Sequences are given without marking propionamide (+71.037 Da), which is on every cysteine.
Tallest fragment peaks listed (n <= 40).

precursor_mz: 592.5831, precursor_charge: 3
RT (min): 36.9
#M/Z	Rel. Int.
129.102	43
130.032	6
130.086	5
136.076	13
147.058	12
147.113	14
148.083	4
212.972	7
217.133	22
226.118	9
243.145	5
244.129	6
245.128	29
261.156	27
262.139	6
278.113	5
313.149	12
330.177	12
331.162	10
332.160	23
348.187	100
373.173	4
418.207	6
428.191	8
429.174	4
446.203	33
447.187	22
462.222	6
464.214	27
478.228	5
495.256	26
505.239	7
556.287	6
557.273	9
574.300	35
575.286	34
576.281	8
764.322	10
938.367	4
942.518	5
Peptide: YNGVFQECCQAEDK - 0.90
Modified residues: only the fixed ones | Precursor error: -0.9 ppm | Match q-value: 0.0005 | Source protein: Albumin (ALB, P02769) | Position in protein: 184-197
Fragment assignments:
147.113 → y1
262.139 → y2
462.222 → y4
764.322 → y6
938.367 → y7
278.113 → b2
129.102 → y1-H2O
130.086 → y1-NH3
244.129 → y2-H2O
373.173 → y3-H2O
136.076 → Imm-Y

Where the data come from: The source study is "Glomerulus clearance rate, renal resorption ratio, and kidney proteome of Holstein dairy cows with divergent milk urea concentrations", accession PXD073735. Biological source: Bos taurus. The sample: strain: German Holstein; material: kidney cortex and medulla; medium: total mixed ration, 15% crude protein. The proteins underwent trypsin digestion. Recorded on Q Exactive HF.